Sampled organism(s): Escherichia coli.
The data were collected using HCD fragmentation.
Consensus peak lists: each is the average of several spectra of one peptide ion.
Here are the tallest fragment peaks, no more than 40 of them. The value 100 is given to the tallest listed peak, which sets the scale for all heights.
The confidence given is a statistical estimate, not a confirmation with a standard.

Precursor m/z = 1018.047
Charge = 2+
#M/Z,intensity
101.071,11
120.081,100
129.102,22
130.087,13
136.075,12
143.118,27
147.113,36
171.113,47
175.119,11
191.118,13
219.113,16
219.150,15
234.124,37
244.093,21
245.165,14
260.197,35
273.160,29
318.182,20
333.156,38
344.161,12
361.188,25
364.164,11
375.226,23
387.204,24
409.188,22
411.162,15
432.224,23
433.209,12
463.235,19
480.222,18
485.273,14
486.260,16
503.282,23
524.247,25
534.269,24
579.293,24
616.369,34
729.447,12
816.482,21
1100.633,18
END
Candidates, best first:
- VAFNFVQQ[Deamidated]GNLSLLQDIK (50%)
- VAFNFVQ[Deamidated]QGNLSLLQDIK (45%)
Too few site-determining ions to place the modification firmly.
Protein: Cation efflux system protein CusF (cusF, P77214)
Interpreted peaks for the first candidate:
Q immonium	101.071
F immonium	120.081
y1-H2O	129.102
y1-NH3	130.087
a2	143.118
y1	147.113
b2	171.113
internal-AF-CO	191.118
internal-AF	219.113
internal-QD	244.093
y2	260.197
b3	318.182
internal-AFN	333.156
internal-NFV	361.188
y3	375.226
internal-FNF	409.188
b4	432.224
internal-AFNF	480.222
y4-H2O	485.273
y4-NH3	486.260
y4	503.282
b5	579.293
y5	616.369
y6	729.447
y7	816.482
y10	1100.633